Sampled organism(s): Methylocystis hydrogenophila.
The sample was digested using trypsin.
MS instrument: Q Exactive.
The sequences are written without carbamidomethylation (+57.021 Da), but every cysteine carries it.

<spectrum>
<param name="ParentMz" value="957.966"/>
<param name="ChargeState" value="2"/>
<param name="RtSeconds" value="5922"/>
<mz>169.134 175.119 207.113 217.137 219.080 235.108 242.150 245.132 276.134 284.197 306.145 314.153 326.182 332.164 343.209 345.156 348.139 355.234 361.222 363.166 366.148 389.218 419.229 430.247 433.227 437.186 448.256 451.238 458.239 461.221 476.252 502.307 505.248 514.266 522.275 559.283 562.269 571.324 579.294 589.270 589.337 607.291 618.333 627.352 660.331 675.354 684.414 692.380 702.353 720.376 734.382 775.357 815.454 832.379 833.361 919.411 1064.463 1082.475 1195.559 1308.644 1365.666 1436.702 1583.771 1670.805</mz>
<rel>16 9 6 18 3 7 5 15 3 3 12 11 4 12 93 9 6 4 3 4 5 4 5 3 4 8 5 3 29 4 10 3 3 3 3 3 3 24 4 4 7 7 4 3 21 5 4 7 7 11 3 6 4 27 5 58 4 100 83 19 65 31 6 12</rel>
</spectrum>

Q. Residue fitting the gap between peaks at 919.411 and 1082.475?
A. Spacing 163.064 -> tyrosine (Y), residue mass 163.063.

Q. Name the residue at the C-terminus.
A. Arginine, R.

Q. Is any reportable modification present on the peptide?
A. Negative.

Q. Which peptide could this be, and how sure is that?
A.
  LMSFAGLLYSGDTTDPAR	99%

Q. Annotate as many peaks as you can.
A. y10 = 1082.475, y3 = 343.209, y11 = 1195.559, y13 = 1365.666, y9 = 919.411, y14 = 1436.702, y4 = 458.239, y8 = 832.379, y6 = 660.331, y12 = 1308.644, a2 = 217.137, b2 = 245.132, y16 = 1670.805, b3 = 332.164, internal SFA = 306.145, b3-H2O = 314.153, b7 = 720.376, y1 = 175.119, internal MSFA = 437.186, b6 = 607.291, internal SF = 235.108, a7 = 692.380, y15 = 1583.771, y7 = 775.357, internal SF-CO = 207.113, internal MSF-H2O = 348.139, internal AGL = 242.150, internal MSF = 366.148, b4-H2O = 461.221, internal AGLL = 355.234, internal FAGL = 389.218, internal SFAG = 363.166, y3-NH3 = 326.182, y10-H2O = 1064.463, b8-H2O = 815.454, a6 = 579.294, internal FAG = 276.134, y5 = 559.283, internal GLL = 284.197, internal MS = 219.080

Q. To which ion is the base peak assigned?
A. The ion at m/z 1082.475 is y10, corresponding to the last 10 residues (YSGDTTDPAR), charge 1+.